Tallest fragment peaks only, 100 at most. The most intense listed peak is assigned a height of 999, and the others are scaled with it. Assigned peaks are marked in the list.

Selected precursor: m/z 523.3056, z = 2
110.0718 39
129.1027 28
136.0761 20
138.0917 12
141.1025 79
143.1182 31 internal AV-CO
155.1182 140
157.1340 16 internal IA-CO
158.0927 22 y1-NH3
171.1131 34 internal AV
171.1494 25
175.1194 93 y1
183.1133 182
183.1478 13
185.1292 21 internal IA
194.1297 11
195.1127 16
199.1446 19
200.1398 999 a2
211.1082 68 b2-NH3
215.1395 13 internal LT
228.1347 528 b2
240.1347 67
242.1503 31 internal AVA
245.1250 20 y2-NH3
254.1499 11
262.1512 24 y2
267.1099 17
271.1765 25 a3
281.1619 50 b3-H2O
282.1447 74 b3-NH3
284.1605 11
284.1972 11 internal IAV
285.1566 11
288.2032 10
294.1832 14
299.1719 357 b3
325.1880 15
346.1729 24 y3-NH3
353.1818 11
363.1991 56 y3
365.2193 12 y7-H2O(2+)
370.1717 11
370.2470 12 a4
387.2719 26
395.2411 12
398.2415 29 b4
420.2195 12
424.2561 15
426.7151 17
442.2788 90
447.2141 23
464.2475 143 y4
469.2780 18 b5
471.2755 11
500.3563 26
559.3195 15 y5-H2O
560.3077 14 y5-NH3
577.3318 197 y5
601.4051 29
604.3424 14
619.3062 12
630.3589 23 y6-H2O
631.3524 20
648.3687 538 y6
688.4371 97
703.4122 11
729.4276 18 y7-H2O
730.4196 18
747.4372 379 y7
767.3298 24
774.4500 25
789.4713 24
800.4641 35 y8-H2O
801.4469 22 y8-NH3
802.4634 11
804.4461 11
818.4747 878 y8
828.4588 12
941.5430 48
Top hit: NIAVALTTSR, confident, 99%
PTMs: none | Molecular formula: C44H80N14O15 | Monoisotopic mass: 1044.5928 Da | Error: +3.7 ppm | Explained intensity: 78% | Backbone bonds with an ion: 8 of 9 | Source protein: Alsin (ALS2, Q96Q42) | Residues: 1320-1329 | Organism: Homo sapiens | Observed mass: 1044.597 Da | Stretches of unproven order: N1-I2

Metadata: Biological source: Homo sapiens. The experiment used HCD for fragmentation.